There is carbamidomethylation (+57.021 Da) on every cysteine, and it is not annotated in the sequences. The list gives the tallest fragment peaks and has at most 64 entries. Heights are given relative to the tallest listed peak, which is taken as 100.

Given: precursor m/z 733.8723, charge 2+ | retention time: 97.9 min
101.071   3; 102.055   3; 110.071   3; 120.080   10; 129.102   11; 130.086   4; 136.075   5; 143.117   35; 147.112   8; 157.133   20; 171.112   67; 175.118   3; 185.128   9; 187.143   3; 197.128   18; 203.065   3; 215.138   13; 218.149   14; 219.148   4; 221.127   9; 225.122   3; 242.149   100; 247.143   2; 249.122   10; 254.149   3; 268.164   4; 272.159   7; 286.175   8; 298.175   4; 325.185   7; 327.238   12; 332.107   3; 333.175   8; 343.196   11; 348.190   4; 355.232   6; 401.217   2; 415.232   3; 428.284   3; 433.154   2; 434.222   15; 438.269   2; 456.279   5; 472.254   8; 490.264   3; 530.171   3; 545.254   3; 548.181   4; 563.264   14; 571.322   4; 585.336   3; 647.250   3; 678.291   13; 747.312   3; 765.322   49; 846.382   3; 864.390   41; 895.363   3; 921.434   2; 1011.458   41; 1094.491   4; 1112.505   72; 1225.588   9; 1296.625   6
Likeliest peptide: GLAITFVSDETDAK
Confidence in the match: high, 99%
Other candidates: none
Molecular formula: C64H103N15O24
Calculated monoisotopic mass: 1465.7300 Da
Error: +0.0 ppm
Share of listed intensity explained: 89%
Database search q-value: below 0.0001
From protein: RNA helicase (DDX39A, A0A671VHE6)
Protein's organism: Sparus aurata
Observed mass: 1465.730 Da
Ion assignments:
- 102.055: imm(E)
- 120.080: imm(F)
- 129.102: y1-H2O
- 130.086: y1-NH3
- 143.117: a2
- 147.112: y1
- 157.133: int(LA-CO)
- 171.112: b2
- 185.128: int(LA)
- 187.143: int(IT-CO)
- 197.128: int(IT-H2O)
- 203.065: int(SD)
- 215.138: int(IT)
- 218.149: y2
- 219.148: int(FV-CO)
- 221.127: int(TF-CO)
- 242.149: b3
- 247.143: int(FV)
- 249.122: int(TF)
- 268.164: int(AIT-H2O)
- 286.175: int(AIT)
- 327.238: a4
- 332.107: int(SDE)
- 333.175: y3
- 348.190: int(TFV)
- 355.232: b4
- 428.284: a5
- 433.154: int(SDET)
- 434.222: y4
- 438.269: b5-H2O
- 456.279: b5
- 545.254: y5-H2O
- 563.264: y5
- 585.336: b6-H2O
- 678.291: y6
- 747.312: y7-H2O
- 765.322: y7
- 846.382: y8-H2O
- 864.390: y8
- 1011.458: y9
- 1094.491: y10-H2O
- 1112.505: y10
- 1225.588: y11
- 1296.625: y12

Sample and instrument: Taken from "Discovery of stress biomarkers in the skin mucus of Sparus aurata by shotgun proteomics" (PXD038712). Species: Sparus aurata. Recorded for this sample: material: skin mucus; treatment: hypoxia. The proteins were cleaved with trypsin. Instrument | Q Exactive.